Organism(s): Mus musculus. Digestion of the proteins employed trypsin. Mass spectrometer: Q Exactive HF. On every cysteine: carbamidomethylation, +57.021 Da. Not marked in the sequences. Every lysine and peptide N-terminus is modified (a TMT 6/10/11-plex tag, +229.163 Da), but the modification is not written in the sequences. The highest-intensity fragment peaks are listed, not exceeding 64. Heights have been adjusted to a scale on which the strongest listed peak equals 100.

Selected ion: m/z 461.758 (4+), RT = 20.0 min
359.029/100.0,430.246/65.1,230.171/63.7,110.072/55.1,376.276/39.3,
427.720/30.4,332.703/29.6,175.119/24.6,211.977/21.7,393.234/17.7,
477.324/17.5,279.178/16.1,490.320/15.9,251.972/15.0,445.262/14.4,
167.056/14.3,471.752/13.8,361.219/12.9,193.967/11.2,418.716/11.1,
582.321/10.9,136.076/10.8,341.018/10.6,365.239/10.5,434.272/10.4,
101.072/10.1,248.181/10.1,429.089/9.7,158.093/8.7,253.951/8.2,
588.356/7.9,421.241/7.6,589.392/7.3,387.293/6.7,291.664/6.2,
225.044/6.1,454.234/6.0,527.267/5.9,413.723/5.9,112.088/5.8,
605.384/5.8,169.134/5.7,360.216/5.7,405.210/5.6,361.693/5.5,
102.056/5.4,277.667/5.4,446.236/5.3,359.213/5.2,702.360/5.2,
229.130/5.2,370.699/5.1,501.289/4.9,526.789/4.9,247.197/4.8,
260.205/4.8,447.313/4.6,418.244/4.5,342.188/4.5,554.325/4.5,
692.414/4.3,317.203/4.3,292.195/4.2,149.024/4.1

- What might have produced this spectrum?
    SQHTGNAQVSQTK: 99%

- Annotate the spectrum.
  101.072 -> imm Q; 110.072 -> imm H; 230.171 -> cleaved tag; 291.664 -> b3²⁺; 317.203 -> b1; 342.188 -> b4²⁺; 361.693 -> b5-H2O²⁺; 370.699 -> b5²⁺; 376.276 -> y1; 418.716 -> b6-H2O²⁺; 427.720 -> b6²⁺; 445.262 -> b2; 454.234 -> b7-H2O²⁺; 477.324 -> y2; 527.267 -> b8²⁺; 554.325 -> a3; 582.321 -> b3; 588.356 -> y3-NH3; 605.384 -> y3; 692.414 -> y4

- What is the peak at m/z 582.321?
  Ion: b3. m/z: 582.321. Corresponds to the first 3 residues (SQH), charge 1+.